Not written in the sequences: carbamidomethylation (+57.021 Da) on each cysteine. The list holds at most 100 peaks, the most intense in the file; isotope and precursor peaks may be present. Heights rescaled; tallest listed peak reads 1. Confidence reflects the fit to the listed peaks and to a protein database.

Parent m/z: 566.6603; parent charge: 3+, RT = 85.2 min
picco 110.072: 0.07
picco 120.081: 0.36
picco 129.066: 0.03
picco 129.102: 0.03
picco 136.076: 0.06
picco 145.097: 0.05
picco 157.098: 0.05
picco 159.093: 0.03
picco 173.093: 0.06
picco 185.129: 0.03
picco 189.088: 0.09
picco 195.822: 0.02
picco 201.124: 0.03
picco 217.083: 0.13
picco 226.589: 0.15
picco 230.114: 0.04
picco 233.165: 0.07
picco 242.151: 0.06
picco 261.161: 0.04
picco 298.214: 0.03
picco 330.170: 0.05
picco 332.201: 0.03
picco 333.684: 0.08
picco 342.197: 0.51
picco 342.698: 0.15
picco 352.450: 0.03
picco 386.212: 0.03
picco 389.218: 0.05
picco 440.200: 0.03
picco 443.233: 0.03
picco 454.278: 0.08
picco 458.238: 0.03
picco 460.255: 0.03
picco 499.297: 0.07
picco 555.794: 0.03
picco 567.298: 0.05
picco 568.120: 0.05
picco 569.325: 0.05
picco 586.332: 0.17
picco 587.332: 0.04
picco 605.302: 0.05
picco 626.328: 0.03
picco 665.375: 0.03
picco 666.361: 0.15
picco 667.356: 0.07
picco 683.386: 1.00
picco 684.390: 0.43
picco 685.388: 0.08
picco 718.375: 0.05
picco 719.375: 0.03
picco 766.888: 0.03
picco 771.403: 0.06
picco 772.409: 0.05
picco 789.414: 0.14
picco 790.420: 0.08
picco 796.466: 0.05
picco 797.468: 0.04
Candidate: SELQFLALLPSLRPN - 0.99
Modifications: none | Formula: C78H128N20O22 | Monoisotopic mass: 1696.9512 Da | Precursor error: +4.6 ppm | Bonds covered: 11 of 14 | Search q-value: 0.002 | Species: Arabidopsis thaliana | Precursor neutral mass: 1696.959 Da | Specificity: one end was not made by the enzyme | Stretches of unproven order: S1-E2, Q4-F5, P14-N15
Assigned peaks: 230.114 [y2]; 386.212 [y3]; 499.297 [y4]; 586.332 [y5]; 683.386 [y6]; 342.197 [y6++]; 796.466 [y7]; 217.083 [b2]; 330.170 [b3]; 605.302 [b5]; 718.375 [b6]; 789.414 [b7]; 665.375 [y6-H2O]; 666.361 [y6-NH3]; 333.684 [y6-NH3++]; 771.403 [b7-H2O]; 189.088 [a2]; 185.129 [internal LA]; 201.124 [internal SL]; 233.165 [internal FL-CO]; 242.151 [internal LQ]; 261.161 [internal FL]; 298.214 [internal LAL]; 389.218 [internal LQF]; 454.278 [internal PSLR]; 460.255 [internal QFLA]; 120.081 [immonium F]; 342.698 [y6++ 13C]; 587.332 [y5 13C]; 684.390 [y6 13C]; 685.388 [y6 13C2]; 719.375 [b6 13C]; 772.409 [b7-H2O 13C]; 790.420 [b7 13C]; 797.468 [y7 13C]

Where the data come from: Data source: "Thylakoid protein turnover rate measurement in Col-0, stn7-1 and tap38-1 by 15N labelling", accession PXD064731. Organism: Arabidopsis thaliana. Recorded for this sample: strain: Col-0; genotype: wild type; treatment: 15N metabolic labelling. The proteins had been digested by trypsin. Which instrument and fragmentation? Orbitrap Exploris 240 and HCD.